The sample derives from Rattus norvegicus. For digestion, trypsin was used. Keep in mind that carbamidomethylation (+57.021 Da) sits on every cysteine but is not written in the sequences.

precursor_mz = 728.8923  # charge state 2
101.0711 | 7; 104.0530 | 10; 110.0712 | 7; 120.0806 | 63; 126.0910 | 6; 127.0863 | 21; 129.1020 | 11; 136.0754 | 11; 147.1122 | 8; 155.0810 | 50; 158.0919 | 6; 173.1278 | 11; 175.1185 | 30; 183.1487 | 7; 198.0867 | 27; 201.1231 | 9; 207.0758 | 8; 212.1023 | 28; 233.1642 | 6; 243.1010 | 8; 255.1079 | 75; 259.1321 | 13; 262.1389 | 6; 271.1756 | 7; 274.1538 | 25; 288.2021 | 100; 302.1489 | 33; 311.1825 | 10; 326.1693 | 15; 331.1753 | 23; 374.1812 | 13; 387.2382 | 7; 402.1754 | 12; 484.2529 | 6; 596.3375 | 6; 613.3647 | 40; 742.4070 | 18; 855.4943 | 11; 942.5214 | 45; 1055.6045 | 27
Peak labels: 120.0806 (F immonium); 127.0863 (PG-CO internal); 155.0810 (PG internal); 158.0919 (y1-NH3); 173.1278 (LS-CO internal); 175.1185 (y1); 198.0867 (b2); 201.1231 (LS internal); 255.1079 (b3); 271.1756 (y2-NH3); 288.2021 (y2); 302.1489 (PGF internal); 326.1693 (PLD internal); 374.1812 (a4); 402.1754 (b4); 596.3375 (y5-NH3); 613.3647 (y5); 742.4070 (y6); 855.4943 (y7); 942.5214 (y8); 1055.6045 (y9)
First choice: [Carbamyl]-GPGFLSIEPLDLR [0.85]; alternatively other [0.15]
Mods: carbamylation on the N-terminus
Chemical formula: C66H105N17O20
Bond coverage: 9 of 12
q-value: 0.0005
Measured neutral mass: 1455.770 Da